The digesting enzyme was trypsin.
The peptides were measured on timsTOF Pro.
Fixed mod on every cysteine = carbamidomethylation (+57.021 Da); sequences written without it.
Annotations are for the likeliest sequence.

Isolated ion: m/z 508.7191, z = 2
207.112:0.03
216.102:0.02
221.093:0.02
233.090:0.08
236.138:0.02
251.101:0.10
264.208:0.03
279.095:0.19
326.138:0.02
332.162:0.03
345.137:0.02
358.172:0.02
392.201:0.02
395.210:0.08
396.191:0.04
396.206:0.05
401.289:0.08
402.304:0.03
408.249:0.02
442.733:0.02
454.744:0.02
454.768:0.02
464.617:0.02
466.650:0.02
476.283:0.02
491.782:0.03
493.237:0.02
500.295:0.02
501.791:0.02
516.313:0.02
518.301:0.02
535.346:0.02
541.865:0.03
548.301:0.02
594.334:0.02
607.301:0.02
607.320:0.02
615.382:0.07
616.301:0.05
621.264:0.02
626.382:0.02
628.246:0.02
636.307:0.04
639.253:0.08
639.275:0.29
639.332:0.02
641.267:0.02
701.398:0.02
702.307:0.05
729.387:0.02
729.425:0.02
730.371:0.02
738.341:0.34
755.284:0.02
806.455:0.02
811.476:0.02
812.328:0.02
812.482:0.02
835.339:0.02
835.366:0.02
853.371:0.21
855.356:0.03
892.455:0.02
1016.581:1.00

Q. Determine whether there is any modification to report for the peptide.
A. No modification to report.

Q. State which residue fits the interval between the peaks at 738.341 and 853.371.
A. That is a gap of 115.030, so it matches aspartate (D) (residue mass 115.027).

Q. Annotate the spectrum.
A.
- a2, 251.101
- b2, 279.095
- y3, 395.210
- y5-H2O, 621.264
- y5, 639.275
- y6, 738.341
- y7-H2O, 835.366
- y7, 853.371

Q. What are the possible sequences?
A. YDVEDYGR
Chance of being right: 95%
Not ruled out: none close

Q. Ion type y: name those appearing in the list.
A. y3, y5, y6 and y7.

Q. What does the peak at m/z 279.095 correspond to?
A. The peak at m/z 279.095 belongs to b2, i.e. the first 2 residues (YD), charge 1+.